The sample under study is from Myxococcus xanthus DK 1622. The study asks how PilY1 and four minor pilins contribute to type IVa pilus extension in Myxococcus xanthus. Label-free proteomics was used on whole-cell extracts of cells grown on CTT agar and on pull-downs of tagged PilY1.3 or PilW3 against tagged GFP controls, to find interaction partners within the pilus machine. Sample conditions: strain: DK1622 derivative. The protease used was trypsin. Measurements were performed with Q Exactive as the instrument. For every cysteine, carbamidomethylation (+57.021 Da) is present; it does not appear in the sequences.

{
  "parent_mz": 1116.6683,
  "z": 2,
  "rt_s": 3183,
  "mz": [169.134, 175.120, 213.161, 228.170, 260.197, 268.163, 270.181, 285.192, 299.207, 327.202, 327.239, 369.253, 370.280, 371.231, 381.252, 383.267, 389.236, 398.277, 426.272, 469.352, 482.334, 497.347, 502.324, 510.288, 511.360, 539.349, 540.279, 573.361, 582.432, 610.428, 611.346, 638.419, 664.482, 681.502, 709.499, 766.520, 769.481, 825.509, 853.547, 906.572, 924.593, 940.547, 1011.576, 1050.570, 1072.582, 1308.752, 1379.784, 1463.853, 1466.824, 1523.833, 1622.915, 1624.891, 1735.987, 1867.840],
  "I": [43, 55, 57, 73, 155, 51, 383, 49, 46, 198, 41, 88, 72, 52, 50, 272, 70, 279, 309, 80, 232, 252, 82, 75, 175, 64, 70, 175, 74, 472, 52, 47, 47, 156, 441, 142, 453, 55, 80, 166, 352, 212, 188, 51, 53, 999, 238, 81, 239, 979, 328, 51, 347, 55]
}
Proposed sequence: VKGLVLVGSAPTVAGNPVALELK (99%)
Modifications: none
Molecular formula: C102H178N26O29
Monoisotopic mass: 2231.3253 Da
Cleavages seen: 16 of 22
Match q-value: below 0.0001
Source protein: Hydrolase, alpha/beta fold family (MXAN_0201, Q1DFU0)
Species: Myxococcus xanthus
Order not fixed by the main ion series: V1-K2, P11-V13, G15-N16, P17-V18, L22-K23
Annotated peaks: y2 +LK at 260.197, y3 +E at 389.236, y4 +L at 502.324, y5 +A at 573.361, y7 +PV at 769.481, y9 +GN at 940.547, y10 +A at 1011.576, y13 +PTV at 1308.752, y14 +A at 1379.784, y15 +S at 1466.824, y16 +G at 1523.833, y17 +V at 1622.915, y18 +L at 1735.987, b2 +VK at 228.170, b3 +G at 285.192, b4 +L at 398.277, b5 +V at 497.347, b6 +L at 610.428, b7 +V at 709.499, b8 +G at 766.520, b9 +S at 853.547, b10 +A at 924.593, b16 at 1463.853, y3-H2O at 371.231, b3-NH3 at 268.163, b4-NH3 at 381.252, b10-H2O at 906.572, a4 at 370.280, a5 at 469.352, a6 at 582.432, a7 at 681.502, int LV at 213.161, int GLV at 270.181, int KGL at 299.207, int GLVL at 383.267, int PTVAGN at 540.279